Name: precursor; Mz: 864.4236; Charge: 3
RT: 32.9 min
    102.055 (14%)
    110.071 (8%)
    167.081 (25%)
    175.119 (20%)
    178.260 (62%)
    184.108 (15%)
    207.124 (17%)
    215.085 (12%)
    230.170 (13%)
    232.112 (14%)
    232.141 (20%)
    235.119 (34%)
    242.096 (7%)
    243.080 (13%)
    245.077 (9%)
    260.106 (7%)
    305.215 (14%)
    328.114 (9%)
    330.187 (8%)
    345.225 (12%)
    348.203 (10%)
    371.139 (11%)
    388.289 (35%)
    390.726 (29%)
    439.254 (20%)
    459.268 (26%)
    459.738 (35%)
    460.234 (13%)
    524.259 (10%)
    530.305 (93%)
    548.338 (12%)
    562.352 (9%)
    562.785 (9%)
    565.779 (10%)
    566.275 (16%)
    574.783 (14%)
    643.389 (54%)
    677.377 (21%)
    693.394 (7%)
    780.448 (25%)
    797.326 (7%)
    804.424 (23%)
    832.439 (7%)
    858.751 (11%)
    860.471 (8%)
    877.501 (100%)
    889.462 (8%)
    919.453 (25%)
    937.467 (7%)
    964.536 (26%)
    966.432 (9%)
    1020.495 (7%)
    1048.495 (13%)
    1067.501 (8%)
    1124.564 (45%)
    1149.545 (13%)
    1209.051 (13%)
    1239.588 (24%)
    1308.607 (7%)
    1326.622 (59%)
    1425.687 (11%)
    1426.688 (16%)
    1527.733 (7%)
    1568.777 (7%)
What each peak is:
- y(8), 877.501
- y(5), 530.305
- y(12), 1326.622
- y(6), 643.389
- y(10), 1124.564
- b(5)-H2O^2, 459.738
- internal PH, 235.119
- y(7)^2, 390.726
- y(4), 459.268
- y(9), 964.536
- y(7), 780.448
- b(5)-NH3, 919.453
- y(11), 1239.588
- b(4)-NH3, 804.424
- internal EK[+304.2071]D, 677.377
- y(1), 175.119
- y(2), 232.141
- y(8)^2, 439.254
- internal PH-CO, 207.124
- y(13) isotope, 1426.688
- a(2), 232.112
- immonium E, 102.055
- b(7)-H2O^2, 574.783
- cleaved tag, 305.215
- b(2)-NH3, 243.080
- b(7)-NH3, 1149.545
- b(6)-NH3, 1048.495
- b(5)-NH3^2, 460.234
- y(3), 345.225
- internal K[+304.2071]D, 548.338
- precursor-NH3^3, 858.751
- y(13), 1425.687
- b(3)-H2O, 371.139
- b(6)-H2O^2, 524.259
- internal PHI, 348.203
- internal DE, 245.077
- y(10)^2, 562.785
- b(14)-NH3^2, 966.432
- internal EK[+304.2071], 562.352
- immonium H, 110.071
- y(8)-NH3, 860.471
- internal MEK[+304.2071], 693.394
- y(12)-H2O, 1308.607
- b(2)-H2O, 242.096
- b(2), 260.106
Suggested sequence: QMEK[+304.2071]DETVSDC[+57.0215]SPHIANIGR
Confidence in the match: 99%
Also possible: -
Modifications: a TMTpro tag on K4 and carbamidomethylation on C11; Molecular formula: C100[13C]7H176N30[15N]2O38S2; Share of listed intensity explained: 78%; Bond coverage: 14 of 19; From protein: F-actin-capping protein subunit beta (Capzb, P47757); Measured neutral mass: 2590.249 Da

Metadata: The specimen is from Mus musculus. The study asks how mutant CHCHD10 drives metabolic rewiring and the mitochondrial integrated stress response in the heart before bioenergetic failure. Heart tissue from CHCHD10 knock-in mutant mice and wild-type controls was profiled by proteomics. Recorded for this sample: material: heart. Digestion enzyme: trypsin. Acquired on Orbitrap Fusion Lumos with HCD.